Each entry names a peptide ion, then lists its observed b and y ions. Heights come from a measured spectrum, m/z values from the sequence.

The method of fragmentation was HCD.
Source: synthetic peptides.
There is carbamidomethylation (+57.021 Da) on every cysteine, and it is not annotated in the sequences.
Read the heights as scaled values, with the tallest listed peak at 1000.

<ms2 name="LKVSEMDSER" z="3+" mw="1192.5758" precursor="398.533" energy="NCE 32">
<data>
<peak x="175.119" intensity="380" ion="y1"/>
<peak x="242.186" intensity="120" ion="b2"/>
<peak x="304.162" intensity="130" ion="y2"/>
<peak x="341.255" intensity="50" ion="b3"/>
<peak x="391.194" intensity="830" ion="y3"/>
<peak x="428.287" intensity="30" ion="b4"/>
<peak x="506.221" intensity="1000" ion="y4"/>
<peak x="540.753" intensity="20" ion="y9++"/>
<peak x="557.329" intensity="110" ion="b5"/>
<peak x="637.261" intensity="200" ion="y5"/>
<peak x="766.304" intensity="20" ion="y6"/>
<peak x="853.336" intensity="130" ion="y7"/>
<peak x="952.404" intensity="30" ion="y8"/>
</data>
</ms2>

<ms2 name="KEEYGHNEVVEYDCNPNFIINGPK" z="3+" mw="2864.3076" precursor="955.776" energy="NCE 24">
<data>
<peak x="244.166" intensity="50" ion="y2"/>
<peak x="301.187" intensity="130" ion="y3"/>
<peak x="387.187" intensity="30" ion="b3"/>
<peak x="415.230" intensity="140" ion="y4"/>
<peak x="429.691" intensity="30" ion="b7++"/>
<peak x="494.212" intensity="200" ion="b8++"/>
<peak x="500.285" intensity="290" ion="y9++"/>
<peak x="528.314" intensity="200" ion="y5"/>
<peak x="543.746" intensity="240" ion="b9++"/>
<peak x="550.251" intensity="40" ion="b4"/>
<peak x="557.306" intensity="40" ion="y10++"/>
<peak x="593.280" intensity="220" ion="b10++"/>
<peak x="607.272" intensity="30" ion="b5"/>
<peak x="637.322" intensity="70" ion="y11++"/>
<peak x="641.398" intensity="130" ion="y6"/>
<peak x="657.802" intensity="400" ion="b11++"/>
<peak x="694.835" intensity="30" ion="y12++"/>
<peak x="739.333" intensity="170" ion="b12++"/>
<peak x="744.331" intensity="70" ion="b6"/>
<peak x="776.367" intensity="70" ion="y13++"/>
<peak x="788.466" intensity="100" ion="y7"/>
<peak x="796.847" intensity="360" ion="b13++"/>
<peak x="840.888" intensity="40" ion="y14++"/>
<peak x="858.374" intensity="30" ion="b7"/>
<peak x="876.862" intensity="180" ion="b14++"/>
<peak x="902.509" intensity="110" ion="y8"/>
<peak x="933.884" intensity="480" ion="b15++"/>
<peak x="982.410" intensity="20" ion="b16++"/>
<peak x="987.417" intensity="70" ion="b8"/>
<peak x="999.562" intensity="1000" ion="y9"/>
<peak x="1039.431" intensity="60" ion="b17++"/>
<peak x="1086.485" intensity="160" ion="b9"/>
<peak x="1112.966" intensity="70" ion="b18++"/>
<peak x="1113.605" intensity="200" ion="y10"/>
<peak x="1169.508" intensity="100" ion="b19++"/>
<peak x="1185.553" intensity="140" ion="b10"/>
<peak x="1226.050" intensity="80" ion="b20++"/>
<peak x="1273.636" intensity="140" ion="y11"/>
<peak x="1283.071" intensity="20" ion="b21++"/>
<peak x="1304.592" intensity="20" ion="y22++"/>
<peak x="1314.596" intensity="100" ion="b11"/>
<peak x="1388.663" intensity="120" ion="y12"/>
<peak x="1477.659" intensity="40" ion="b12"/>
<peak x="1551.726" intensity="80" ion="y13"/>
<peak x="1592.686" intensity="60" ion="b13"/>
<peak x="1680.769" intensity="40" ion="y14"/>
<peak x="1752.717" intensity="20" ion="b14"/>
<peak x="1866.760" intensity="40" ion="b15"/>
</data>
</ms2>

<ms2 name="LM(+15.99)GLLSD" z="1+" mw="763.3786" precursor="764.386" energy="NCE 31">
<data>
<peak x="221.077" intensity="60" ion="y2"/>
<peak x="261.127" intensity="280" ion="b2"/>
<peak x="318.148" intensity="1000" ion="b3"/>
<peak x="334.161" intensity="70" ion="y3"/>
<peak x="431.232" intensity="570" ion="b4"/>
<peak x="504.266" intensity="50" ion="y5"/>
<peak x="544.316" intensity="70" ion="b5"/>
<peak x="631.348" intensity="30" ion="b6"/>
</data>
</ms2>

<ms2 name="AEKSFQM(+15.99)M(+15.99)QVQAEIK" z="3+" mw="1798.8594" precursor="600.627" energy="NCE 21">
<data>
<peak x="147.113" intensity="210" ion="y1"/>
<peak x="201.087" intensity="460" ion="b2"/>
<peak x="260.197" intensity="300" ion="y2"/>
<peak x="294.671" intensity="40" ion="y5++"/>
<peak x="329.182" intensity="130" ion="b3"/>
<peak x="344.205" intensity="70" ion="y6++"/>
<peak x="346.174" intensity="60" ion="b6++"/>
<peak x="389.239" intensity="90" ion="y3"/>
<peak x="408.235" intensity="40" ion="y7++"/>
<peak x="416.214" intensity="70" ion="b4"/>
<peak x="419.692" intensity="270" ion="b7++"/>
<peak x="460.277" intensity="240" ion="y4"/>
<peak x="481.752" intensity="180" ion="y8++"/>
<peak x="493.210" intensity="230" ion="b8++"/>
<peak x="555.270" intensity="630" ion="y9++"/>
<peak x="557.239" intensity="580" ion="b9++"/>
<peak x="563.282" intensity="130" ion="b5"/>
<peak x="588.335" intensity="940" ion="y5"/>
<peak x="606.773" intensity="530" ion="b10++"/>
<peak x="619.299" intensity="280" ion="y10++"/>
<peak x="670.802" intensity="160" ion="b11++"/>
<peak x="687.404" intensity="560" ion="y6"/>
<peak x="691.341" intensity="260" ion="b6"/>
<peak x="692.834" intensity="130" ion="y11++"/>
<peak x="706.321" intensity="90" ion="b12++"/>
<peak x="736.350" intensity="380" ion="y12++"/>
<peak x="770.842" intensity="230" ion="b13++"/>
<peak x="800.397" intensity="1000" ion="y13++"/>
<peak x="815.462" intensity="270" ion="y7"/>
<peak x="827.384" intensity="90" ion="b14++"/>
<peak x="838.376" intensity="90" ion="b7"/>
<peak x="864.918" intensity="130" ion="y14++"/>
<peak x="962.498" intensity="130" ion="y8"/>
<peak x="985.412" intensity="50" ion="b8"/>
<peak x="1109.533" intensity="20" ion="y9"/>
<peak x="1113.470" intensity="40" ion="b9"/>
<peak x="1212.539" intensity="30" ion="b10"/>
</data>
</ms2>

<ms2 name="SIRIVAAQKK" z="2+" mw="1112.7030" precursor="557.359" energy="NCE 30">
<data>
<peak x="147.113" intensity="400" ion="y1"/>
<peak x="201.123" intensity="60" ion="b2"/>
<peak x="275.208" intensity="290" ion="y2"/>
<peak x="357.224" intensity="50" ion="b3"/>
<peak x="470.309" intensity="40" ion="b4"/>
<peak x="474.303" intensity="40" ion="y4"/>
<peak x="484.306" intensity="40" ion="b9++"/>
<peak x="545.341" intensity="70" ion="y5"/>
<peak x="569.377" intensity="120" ion="b5"/>
<peak x="640.414" intensity="170" ion="b6"/>
<peak x="644.409" intensity="40" ion="y6"/>
<peak x="711.451" intensity="410" ion="b7"/>
<peak x="757.493" intensity="30" ion="y7"/>
<peak x="839.510" intensity="1000" ion="b8"/>
<peak x="967.605" intensity="460" ion="b9"/>
</data>
</ms2>

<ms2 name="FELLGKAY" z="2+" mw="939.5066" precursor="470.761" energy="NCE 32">
<data>
<peak x="182.081" intensity="170" ion="y1"/>
<peak x="253.118" intensity="60" ion="y2"/>
<peak x="276.163" intensity="20" ion="y5++"/>
<peak x="277.118" intensity="1000" ion="b2"/>
<peak x="381.213" intensity="160" ion="y3"/>
<peak x="390.202" intensity="120" ion="b3"/>
<peak x="438.235" intensity="490" ion="y4"/>
<peak x="551.319" intensity="300" ion="y5"/>
<peak x="664.403" intensity="350" ion="y6"/>
<peak x="759.440" intensity="30" ion="b7"/>
<peak x="793.445" intensity="80" ion="y7"/>
</data>
</ms2>

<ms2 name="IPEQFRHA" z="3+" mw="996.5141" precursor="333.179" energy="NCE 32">
<data>
<peak x="329.675" intensity="50" ion="y5++"/>
<peak x="383.215" intensity="170" ion="y3"/>
<peak x="394.196" intensity="70" ion="y6++"/>
<peak x="442.722" intensity="110" ion="y7++"/>
<peak x="530.283" intensity="370" ion="y4"/>
<peak x="658.342" intensity="970" ion="y5"/>
<peak x="787.385" intensity="1000" ion="y6"/>
</data>
</ms2>

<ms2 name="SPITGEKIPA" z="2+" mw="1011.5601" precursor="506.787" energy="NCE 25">
<data>
<peak x="185.092" intensity="150" ion="b2"/>
<peak x="187.108" intensity="1000" ion="y2"/>
<peak x="298.176" intensity="160" ion="b3"/>
<peak x="300.192" intensity="40" ion="y3"/>
<peak x="399.224" intensity="140" ion="b4"/>
<peak x="413.737" intensity="20" ion="b8++"/>
<peak x="414.745" intensity="50" ion="y8++"/>
<peak x="456.245" intensity="10" ion="b5"/>
<peak x="462.263" intensity="80" ion="b9++"/>
<peak x="463.271" intensity="180" ion="y9++"/>
<peak x="557.329" intensity="20" ion="y5"/>
<peak x="585.288" intensity="50" ion="b6"/>
<peak x="614.351" intensity="190" ion="y6"/>
<peak x="713.383" intensity="140" ion="b7"/>
<peak x="715.398" intensity="340" ion="y7"/>
<peak x="826.467" intensity="900" ion="b8"/>
<peak x="828.483" intensity="120" ion="y8"/>
</data>
</ms2>

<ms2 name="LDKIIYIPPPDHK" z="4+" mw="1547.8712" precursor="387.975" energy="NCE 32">
<data>
<peak x="147.113" intensity="460" ion="y1"/>
<peak x="229.118" intensity="40" ion="b2"/>
<peak x="284.172" intensity="660" ion="y2"/>
<peak x="297.156" intensity="250" ion="y5++"/>
<peak x="345.682" intensity="400" ion="y6++"/>
<peak x="357.213" intensity="310" ion="b3"/>
<peak x="399.199" intensity="110" ion="y3"/>
<peak x="470.297" intensity="430" ion="b4"/>
<peak x="496.251" intensity="650" ion="y4"/>
<peak x="527.321" intensity="30" ion="b9++"/>
<peak x="583.381" intensity="290" ion="b5"/>
<peak x="593.304" intensity="1000" ion="y5"/>
<peak x="633.361" intensity="550" ion="b11++"/>
<peak x="690.357" intensity="320" ion="y6"/>
<peak x="746.445" intensity="660" ion="b6"/>
<peak x="859.529" intensity="50" ion="b7"/>
</data>
</ms2>

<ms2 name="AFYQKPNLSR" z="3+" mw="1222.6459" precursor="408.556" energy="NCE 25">
<data>
<peak x="175.119" intensity="20" ion="y1"/>
<peak x="219.113" intensity="150" ion="b2"/>
<peak x="262.151" intensity="20" ion="y2"/>
<peak x="293.669" intensity="20" ion="y5++"/>
<peak x="357.716" intensity="210" ion="y6++"/>
<peak x="375.235" intensity="20" ion="y3"/>
<peak x="421.746" intensity="120" ion="y7++"/>
<peak x="489.278" intensity="20" ion="y4"/>
<peak x="503.277" intensity="1000" ion="y8++"/>
<peak x="576.812" intensity="170" ion="y9++"/>
<peak x="586.331" intensity="640" ion="y5"/>
<peak x="714.426" intensity="220" ion="y6"/>
<peak x="842.484" intensity="20" ion="y7"/>
</data>
</ms2>

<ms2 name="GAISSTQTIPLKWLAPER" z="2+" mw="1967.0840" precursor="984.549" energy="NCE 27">
<data>
<peak x="175.119" intensity="70" ion="y1"/>
<peak x="242.150" intensity="50" ion="b3"/>
<peak x="329.182" intensity="50" ion="b4"/>
<peak x="401.214" intensity="200" ion="y3"/>
<peak x="416.214" intensity="20" ion="b5"/>
<peak x="472.251" intensity="150" ion="y4"/>
<peak x="517.262" intensity="30" ion="b6"/>
<peak x="585.336" intensity="80" ion="y5"/>
<peak x="645.320" intensity="40" ion="b7"/>
<peak x="726.422" intensity="40" ion="y12++"/>
<peak x="746.368" intensity="100" ion="b8"/>
<peak x="771.415" intensity="170" ion="y6"/>
<peak x="776.946" intensity="90" ion="y13++"/>
<peak x="820.462" intensity="90" ion="y14++"/>
<peak x="859.452" intensity="80" ion="b9"/>
<peak x="863.978" intensity="230" ion="y15++"/>
<peak x="899.510" intensity="70" ion="y7"/>
<peak x="920.520" intensity="80" ion="y16++"/>
<peak x="956.039" intensity="10" ion="y17++"/>
<peak x="956.505" intensity="10" ion="b10"/>
<peak x="1012.594" intensity="20" ion="y8"/>
<peak x="1109.647" intensity="1000" ion="y9"/>
<peak x="1222.731" intensity="150" ion="y10"/>
<peak x="1323.778" intensity="170" ion="y11"/>
<peak x="1383.763" intensity="20" ion="b13"/>
<peak x="1451.837" intensity="110" ion="y12"/>
<peak x="1496.847" intensity="30" ion="b14"/>
<peak x="1552.885" intensity="70" ion="y13"/>
<peak x="1567.884" intensity="70" ion="b15"/>
<peak x="1639.917" intensity="50" ion="y14"/>
<peak x="1726.949" intensity="40" ion="y15"/>
<peak x="1793.980" intensity="30" ion="b17"/>
</data>
</ms2>

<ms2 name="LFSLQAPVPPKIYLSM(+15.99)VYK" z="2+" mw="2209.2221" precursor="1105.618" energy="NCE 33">
<data>
<peak x="147.113" intensity="103" ion="y1"/>
<peak x="261.160" intensity="412" ion="b2"/>
<peak x="310.176" intensity="353" ion="y2"/>
<peak x="348.192" intensity="750" ion="b3"/>
<peak x="409.245" intensity="162" ion="y3"/>
<peak x="461.276" intensity="118" ion="b4"/>
<peak x="556.280" intensity="29" ion="y4"/>
<peak x="589.334" intensity="162" ion="b5"/>
<peak x="643.312" intensity="44" ion="y5"/>
<peak x="660.372" intensity="427" ion="b6"/>
<peak x="677.876" intensity="618" ion="y11++"/>
<peak x="756.396" intensity="59" ion="y6"/>
<peak x="757.424" intensity="59" ion="b7"/>
<peak x="775.936" intensity="44" ion="y13++"/>
<peak x="811.455" intensity="191" ion="y14++"/>
<peak x="856.493" intensity="250" ion="b8"/>
<peak x="875.484" intensity="59" ion="y15++"/>
<peak x="919.459" intensity="177" ion="y7"/>
<peak x="932.026" intensity="59" ion="y16++"/>
<peak x="975.542" intensity="59" ion="y17++"/>
<peak x="1032.543" intensity="44" ion="y8"/>
<peak x="1049.076" intensity="44" ion="y18++"/>
<peak x="1257.691" intensity="103" ion="y10"/>
<peak x="1291.777" intensity="485" ion="b12"/>
<peak x="1354.744" intensity="1000" ion="y11"/>
<peak x="1550.865" intensity="529" ion="y13"/>
<peak x="1621.902" intensity="191" ion="y14"/>
</data>
</ms2>

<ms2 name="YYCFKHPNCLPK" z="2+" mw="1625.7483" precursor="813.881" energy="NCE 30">
<data>
<peak x="147.113" intensity="60" ion="y1"/>
<peak x="244.166" intensity="1000" ion="y2"/>
<peak x="327.134" intensity="220" ion="b2"/>
<peak x="487.165" intensity="520" ion="b3"/>
<peak x="570.803" intensity="70" ion="y9++"/>
<peak x="634.233" intensity="70" ion="b4"/>
<peak x="635.760" intensity="90" ion="b9++"/>
<peak x="650.818" intensity="370" ion="y10++"/>
<peak x="692.302" intensity="120" ion="b10++"/>
<peak x="728.376" intensity="920" ion="y6"/>
<peak x="732.350" intensity="220" ion="y11++"/>
<peak x="762.328" intensity="70" ion="b5"/>
<peak x="865.435" intensity="520" ion="y7"/>
<peak x="899.387" intensity="80" ion="b6"/>
<peak x="993.530" intensity="120" ion="y8"/>
<peak x="1140.598" intensity="220" ion="y9"/>
<peak x="1300.629" intensity="90" ion="y10"/>
<peak x="1383.597" intensity="450" ion="b10"/>
</data>
</ms2>

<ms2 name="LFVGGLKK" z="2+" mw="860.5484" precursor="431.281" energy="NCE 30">
<data>
<peak x="147.113" intensity="70" ion="y1"/>
<peak x="261.160" intensity="400" ion="b2"/>
<peak x="275.208" intensity="130" ion="y2"/>
<peak x="301.205" intensity="40" ion="y6++"/>
<peak x="360.228" intensity="10" ion="b3"/>
<peak x="374.739" intensity="70" ion="y7++"/>
<peak x="388.292" intensity="20" ion="y3"/>
<peak x="445.313" intensity="50" ion="y4"/>
<peak x="474.271" intensity="30" ion="b5"/>
<peak x="502.335" intensity="440" ion="y5"/>
<peak x="601.403" intensity="1000" ion="y6"/>
<peak x="715.450" intensity="10" ion="b7"/>
<peak x="748.472" intensity="370" ion="y7"/>
</data>
</ms2>